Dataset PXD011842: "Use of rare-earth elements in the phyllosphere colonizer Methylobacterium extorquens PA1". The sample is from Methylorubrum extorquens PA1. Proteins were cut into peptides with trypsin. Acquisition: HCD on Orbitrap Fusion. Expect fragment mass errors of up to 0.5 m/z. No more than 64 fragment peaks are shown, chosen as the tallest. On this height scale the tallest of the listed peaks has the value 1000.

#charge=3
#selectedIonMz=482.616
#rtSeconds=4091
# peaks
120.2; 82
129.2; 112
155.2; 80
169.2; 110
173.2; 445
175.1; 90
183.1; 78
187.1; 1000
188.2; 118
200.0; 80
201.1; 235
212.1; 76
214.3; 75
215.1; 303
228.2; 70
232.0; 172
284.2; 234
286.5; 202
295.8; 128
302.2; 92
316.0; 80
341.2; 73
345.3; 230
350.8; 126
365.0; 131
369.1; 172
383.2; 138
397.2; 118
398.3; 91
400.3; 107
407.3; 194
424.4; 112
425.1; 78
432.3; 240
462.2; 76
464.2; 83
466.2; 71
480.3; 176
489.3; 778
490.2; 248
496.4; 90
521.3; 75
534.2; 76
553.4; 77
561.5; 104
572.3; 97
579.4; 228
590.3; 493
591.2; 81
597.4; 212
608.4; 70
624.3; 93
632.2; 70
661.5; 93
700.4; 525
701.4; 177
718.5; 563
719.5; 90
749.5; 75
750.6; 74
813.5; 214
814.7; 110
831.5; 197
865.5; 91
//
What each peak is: 175.1 [y1], 232.0 [y2], 345.3 [y3], 173.2 [y3++], 432.3 [y4], 489.3 [y5], 590.3 [y6], 295.8 [y6++], 718.5 [y8], 831.5 [y9], 215.1 [b2], 365.0 [b7++], 813.5 [y9-H2O], 397.2 [b4-H2O], 597.4 [b6-H2O], 187.1 [a2], 490.2 [y5 iso1], 591.2 [y6 iso1], 719.5 [y8 iso1], 814.7 [y9-H2O iso1]
Candidates, best first: {"TLTVTVLGATGSIGR": "high"}
PTMs: none | Monoisotopic mass: 1444.8249 Da | Share of listed intensity explained: 53% | Backbone bonds with an ion: 9 of 14 | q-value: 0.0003 | Measured neutral mass: 1444.826 Da | Residues the ladder does not order: T1-L2, T3-V6, G8-A9